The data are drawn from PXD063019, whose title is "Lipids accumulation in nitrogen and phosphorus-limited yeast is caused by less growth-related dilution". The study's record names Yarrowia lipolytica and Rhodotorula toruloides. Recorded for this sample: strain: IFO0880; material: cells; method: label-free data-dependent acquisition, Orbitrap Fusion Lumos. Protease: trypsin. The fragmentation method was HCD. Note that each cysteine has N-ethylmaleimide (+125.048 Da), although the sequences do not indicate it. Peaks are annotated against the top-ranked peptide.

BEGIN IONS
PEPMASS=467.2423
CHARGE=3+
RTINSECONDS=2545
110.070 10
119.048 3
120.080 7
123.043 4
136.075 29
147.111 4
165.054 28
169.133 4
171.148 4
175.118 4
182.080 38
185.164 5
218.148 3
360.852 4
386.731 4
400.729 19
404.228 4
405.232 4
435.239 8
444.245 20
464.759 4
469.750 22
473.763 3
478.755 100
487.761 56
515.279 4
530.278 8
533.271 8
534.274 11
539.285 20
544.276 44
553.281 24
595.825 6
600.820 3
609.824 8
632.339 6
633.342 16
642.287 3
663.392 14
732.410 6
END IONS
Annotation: y1 +Y at 182.080 | b7 at 663.392 | b8(2+) +H at 400.729 | b9(2+) +S at 444.245 | b10(2+) +S at 487.761 | b11(2+) +M at 553.281 | b12(2+) +L at 609.824 | b9-H2O(2+) at 435.239 | b10-H2O(2+) at 478.755 | b11-H2O(2+) at 544.276 | b12-H2O(2+) at 600.820 | Imm-H at 110.070 | Imm-Y at 136.075
Best match: RPPGAALHSSMLY
Chance of being right: 0.99
Calculated mass: 1398.7078 Da; Share of listed intensity explained: 65%; Protein match: Uncharacterized protein (FGENESH: predicted gene_9.258, A0A0K3CPD6); Position in protein: 642-654; Protein's organism: Rhodotorula toruloides; Order not shown by the fragments: R1-L7